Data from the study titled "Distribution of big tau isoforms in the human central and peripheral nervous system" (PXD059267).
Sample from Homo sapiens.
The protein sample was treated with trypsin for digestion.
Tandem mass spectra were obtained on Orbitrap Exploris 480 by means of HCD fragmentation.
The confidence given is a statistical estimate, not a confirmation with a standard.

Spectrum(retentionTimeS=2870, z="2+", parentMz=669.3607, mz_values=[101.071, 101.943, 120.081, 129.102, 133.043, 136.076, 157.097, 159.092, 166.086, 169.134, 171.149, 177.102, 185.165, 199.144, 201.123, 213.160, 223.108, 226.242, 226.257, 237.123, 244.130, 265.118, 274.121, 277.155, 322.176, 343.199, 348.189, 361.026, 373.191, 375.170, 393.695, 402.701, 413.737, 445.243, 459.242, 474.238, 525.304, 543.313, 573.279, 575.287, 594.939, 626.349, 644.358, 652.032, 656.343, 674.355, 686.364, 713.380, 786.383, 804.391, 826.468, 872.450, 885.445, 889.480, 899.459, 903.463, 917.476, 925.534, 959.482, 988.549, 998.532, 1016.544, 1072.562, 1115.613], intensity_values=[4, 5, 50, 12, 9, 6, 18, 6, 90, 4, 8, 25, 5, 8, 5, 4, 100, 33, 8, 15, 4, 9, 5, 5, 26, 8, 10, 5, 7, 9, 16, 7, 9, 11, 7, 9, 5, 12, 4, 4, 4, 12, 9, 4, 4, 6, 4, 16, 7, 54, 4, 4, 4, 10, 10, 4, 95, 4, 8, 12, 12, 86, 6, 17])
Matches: {"KDVSLTC[+57.0215]LVVGF": "99%"}
Mods: carbamidomethylation on C7
Monoisotopic mass: 1336.7061 Da
Mass error: +0.6 ppm
Matched intensity: 76%
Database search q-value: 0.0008
Precursor neutral mass: 1336.707 Da
Cleavage: one end was not made by the enzyme
Peak labels:
120.081,imm F
129.102,VG-CO internal
133.043,imm C(cam)
157.097,VG internal
166.086,y1
171.149,VV-CO internal
185.165,LV-CO internal
199.144,VV internal
201.123,SL internal
213.160,LV internal
223.108,y2
244.130,b2
274.121,C[+57.0215]L internal
322.176,y3
343.199,b3
373.191,C[+57.0215]LV internal
375.170,LTC[+57.0215] internal
393.695,b7-H2O++
402.701,b7++
459.242,b8++
474.238,TC[+57.0215]LV internal
525.304,b5-H2O
543.313,b5
626.349,b6-H2O
644.358,b6
786.383,b7-H2O
804.391,b7
889.480,a8
899.459,b8-H2O
917.476,b8
988.549,a9
998.532,b9-H2O
1016.544,b9
1115.613,b10